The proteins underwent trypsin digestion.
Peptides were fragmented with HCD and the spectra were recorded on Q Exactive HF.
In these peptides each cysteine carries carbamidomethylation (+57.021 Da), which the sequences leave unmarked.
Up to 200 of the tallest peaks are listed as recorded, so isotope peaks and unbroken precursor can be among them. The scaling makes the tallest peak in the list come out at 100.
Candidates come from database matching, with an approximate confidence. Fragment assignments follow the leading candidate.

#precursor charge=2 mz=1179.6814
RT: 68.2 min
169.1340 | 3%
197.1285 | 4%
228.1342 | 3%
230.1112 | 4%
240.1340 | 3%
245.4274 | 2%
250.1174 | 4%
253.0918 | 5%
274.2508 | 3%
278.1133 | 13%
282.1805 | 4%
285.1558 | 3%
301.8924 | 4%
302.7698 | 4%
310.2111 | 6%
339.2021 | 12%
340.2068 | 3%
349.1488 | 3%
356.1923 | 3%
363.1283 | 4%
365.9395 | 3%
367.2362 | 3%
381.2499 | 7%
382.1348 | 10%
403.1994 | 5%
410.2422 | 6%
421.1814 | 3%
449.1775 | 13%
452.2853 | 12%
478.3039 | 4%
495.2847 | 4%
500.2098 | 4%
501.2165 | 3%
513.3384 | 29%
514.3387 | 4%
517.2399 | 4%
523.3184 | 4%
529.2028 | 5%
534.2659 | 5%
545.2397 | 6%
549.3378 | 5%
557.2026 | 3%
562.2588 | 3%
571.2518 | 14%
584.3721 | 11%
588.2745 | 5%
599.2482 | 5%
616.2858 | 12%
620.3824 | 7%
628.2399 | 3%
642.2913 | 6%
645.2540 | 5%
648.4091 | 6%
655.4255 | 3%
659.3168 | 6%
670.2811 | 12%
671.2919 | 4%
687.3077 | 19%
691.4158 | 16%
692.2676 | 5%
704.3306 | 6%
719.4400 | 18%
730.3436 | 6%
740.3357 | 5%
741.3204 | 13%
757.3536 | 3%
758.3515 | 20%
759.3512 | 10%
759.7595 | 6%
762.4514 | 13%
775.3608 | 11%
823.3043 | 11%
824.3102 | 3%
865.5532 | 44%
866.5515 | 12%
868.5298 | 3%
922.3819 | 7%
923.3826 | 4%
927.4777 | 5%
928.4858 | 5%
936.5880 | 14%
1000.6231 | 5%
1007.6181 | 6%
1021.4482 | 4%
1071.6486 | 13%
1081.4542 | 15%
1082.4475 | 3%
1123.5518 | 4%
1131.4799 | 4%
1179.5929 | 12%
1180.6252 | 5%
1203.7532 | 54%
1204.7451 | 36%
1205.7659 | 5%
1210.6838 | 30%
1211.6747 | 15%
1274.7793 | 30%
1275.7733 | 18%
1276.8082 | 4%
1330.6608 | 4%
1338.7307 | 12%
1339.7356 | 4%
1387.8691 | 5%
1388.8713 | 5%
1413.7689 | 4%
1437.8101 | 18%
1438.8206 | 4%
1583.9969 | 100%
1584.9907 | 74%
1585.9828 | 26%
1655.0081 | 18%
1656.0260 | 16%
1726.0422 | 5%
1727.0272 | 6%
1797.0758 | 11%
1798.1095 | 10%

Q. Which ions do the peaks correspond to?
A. 169.1340 int PV-CO; 197.1285 int PV; 240.1340 int AAP; 250.1174 a2; 278.1133 b2; 282.1805 int IAP; 285.1558 int NGI; 310.2111 int PVI; 339.2021 int AAPV; 340.2068 int AAPV 13C; 356.1923 int NGIA; 381.2499 int APVI; 421.1814 a4; 449.1775 b4; 478.3039 int PVIAP; 513.3384 y5; 514.3387 y5 13C; 534.2659 a5; 545.2397 b5-NH3; 549.3378 int PVAAPL; 562.2588 b5; 584.3721 y6; 655.4255 y7; 687.3077 b7-NH3; 704.3306 b7; 757.3536 b8-H2O; 758.3515 b8-NH3; 759.3512 b8-NH3 13C; 775.3608 b8; 865.5532 y9; 866.5515 y9 13C; 936.5880 y10; 1007.6181 y11; 1203.7532 y13; 1274.7793 y14; 1275.7733 y14 13C; 1387.8691 y15; 1388.8713 y15 13C; 1583.9969 y17; 1584.9907 y17 13C; 1585.9828 y17 13C2; 1655.0081 y18; 1726.0422 y19; 1797.0758 y20

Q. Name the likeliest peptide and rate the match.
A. NYNGIAAAPVIAPVAAPLAAPVVAK [0.99]

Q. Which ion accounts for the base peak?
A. At m/z 1583.9969: y17, corresponding to the last 17 residues (PVIAPVAAPLAAPVVAK), charge 1+.

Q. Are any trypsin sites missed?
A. The peptide contains none.

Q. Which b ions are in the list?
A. b2, b4, b5, b7 and b8.

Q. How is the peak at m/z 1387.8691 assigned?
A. Identity of m/z 1387.8691: y15 - the last 15 residues (IAPVAAPLAAPVVAK), charge 1+.